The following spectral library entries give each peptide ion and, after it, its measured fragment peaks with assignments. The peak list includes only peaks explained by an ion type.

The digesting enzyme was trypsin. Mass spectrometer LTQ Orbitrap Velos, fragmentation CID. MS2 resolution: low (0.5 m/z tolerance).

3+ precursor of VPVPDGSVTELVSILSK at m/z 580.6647
234.1, int 8 [y2]
296.2, int 4 [b3]
323.7, int 3 [y6^2]
347.2, int 9 [y3]
380.4, int 6 [y7^2]
417.8, int 14 [b9-18^2]
426.9, int 9 [b9^2]
460.3, int 21 [y4]
461.3, int 4 [y4 13C]
482.4, int 43 [b10-18^2]
491.4, int 11 [b10^2]
495.5, int 11 [y9^2]
529.4, int 4 [y5-18]
538.9, int 6 [b11-18^2]
547.5, int 100 [y5]
548.4, int 31 [y5 13C]
597.5, int 27 [b12^2]
628.4, int 4 [y6-18]
632.0, int 12 [b13-18^2]
634.3, int 3 [b7-18]
641.0, int 29 [b13^2]
646.4, int 81 [y6]
647.4, int 21 [y6 13C]
652.4, int 4 [b7]
688.5, int 45 [b14-18^2]
697.5, int 9 [b14^2]
723.1, int 3 [y14^2]
733.4, int 4 [b8-18]
741.5, int 2 [y7-18]
751.4, int 20 [b8]
752.4, int 7 [b8 13C]
754.1, int 41 [b15^2]
759.5, int 24 [y7]
760.6, int 7 [y7 13C]
797.6, int 13 [b16^2]
834.4, int 7 [b9-18]
835.4, int 2 [b9-18 13C]
852.4, int 7 [b9]
853.5, int 2 [b9 13C]
888.6, int 8 [y8]
889.6, int 3 [y8 13C]
981.5, int 58 [b10]
982.5, int 23 [b10 13C]
989.6, int 2 [y9]
1094.6, int 16 [b11]
1095.6, int 7 [b11 13C]
1262.7, int 4 [b13-18]
Assignment confidence: 99%

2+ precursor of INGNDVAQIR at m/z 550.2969
228.1, int 9 [b2]
288.2, int 12 [y2]
382.3, int 7 [b4-17]
416.3, int 20 [y3]
487.4, int 75 [y4]
488.4, int 10 [y4 13C]
493.9, int 27 [y9^2]
496.2, int 6 [b5-18]
514.3, int 9 [b5]
541.4, int 100 [parent-18^2]
586.4, int 26 [y5]
587.4, int 5 [y5 13C]
596.3, int 16 [b6-17]
613.3, int 5 [b6]
666.4, int 6 [b7-18]
667.3, int 7 [b7-17]
701.5, int 24 [y6]
702.6, int 13 [y6 13C]
795.4, int 6 [b8-17]
815.5, int 15 [y7]
816.5, int 5 [y7 13C]
872.5, int 57 [y8]
873.5, int 11 [y8 13C]
908.5, int 6 [b9-17]
986.5, int 8 [y9]
Assignment confidence: 99%

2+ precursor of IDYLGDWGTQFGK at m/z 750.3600
392.2, int 26 [b3]
636.5, int 57 [y11^2]
637.4, int 50 [y6]
677.5, int 27 [b6]
823.3, int 44 [y7]
863.5, int 33 [b7]
920.6, int 24 [b8]
938.6, int 24 [y8]
939.7, int 18 [y8 13C]
995.5, int 100 [y9]
996.5, int 41 [y9 13C]
1108.7, int 42 [y10]
Assignment confidence: 99%